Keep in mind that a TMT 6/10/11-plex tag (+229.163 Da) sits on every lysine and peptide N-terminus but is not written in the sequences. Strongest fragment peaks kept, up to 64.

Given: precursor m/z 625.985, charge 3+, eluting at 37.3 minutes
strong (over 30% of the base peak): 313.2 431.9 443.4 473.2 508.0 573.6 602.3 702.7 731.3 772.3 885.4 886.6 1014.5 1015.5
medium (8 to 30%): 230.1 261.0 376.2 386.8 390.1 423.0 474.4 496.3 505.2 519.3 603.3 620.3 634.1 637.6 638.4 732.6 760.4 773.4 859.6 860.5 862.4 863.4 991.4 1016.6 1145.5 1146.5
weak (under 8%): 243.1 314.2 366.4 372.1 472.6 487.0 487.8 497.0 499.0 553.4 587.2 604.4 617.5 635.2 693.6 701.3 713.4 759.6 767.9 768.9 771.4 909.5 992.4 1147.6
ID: EDINAIEMEED[-18.0106]K, probability 90%
Theoretical neutral mass: 1874.9337 Da
Matched intensity: 67%
Bonds covered: 10 of 11
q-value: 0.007
Protein: RNA-binding protein 25 (RBM25, P49756)
Protein positions: 262-273
Taxon: Homo sapiens
Precursor neutral mass: 1874.933 Da
Stretches of unproven order: D2-I3
Ion assignments:
376.2 → y1
386.8 → b5++
431.9 → y5++
443.4 → b6++
473.2 → y2
496.3 → y6++
508.0 → b7++
573.6 → b8++
587.2 → b3
602.3 → y3
603.3 → y3 isotope
620.3 → parent-H2O+++
637.6 → b9++
701.3 → b4
702.7 → b10++
713.4 → y4-H2O
731.3 → y4
759.6 → y11++
772.3 → b5
773.4 → b5 isotope
862.4 → y5
885.4 → b6
991.4 → y6
992.4 → y6 isotope
1014.5 → b7
1015.5 → b7 isotope
1145.5 → b8

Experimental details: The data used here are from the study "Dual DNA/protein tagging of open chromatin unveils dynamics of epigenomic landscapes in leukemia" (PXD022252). Origin (species): Homo sapiens. Conditions of this sample: material: nuclear lysate; extract: streptavidin enrichment of biotin-tagged chromatin proteins. The protein sample was treated with trypsin for digestion. The instrument was LTQ Orbitrap, and the fragmentation method was CID. Low-resolution MS/MS; allow 0.5 m/z on fragment masses.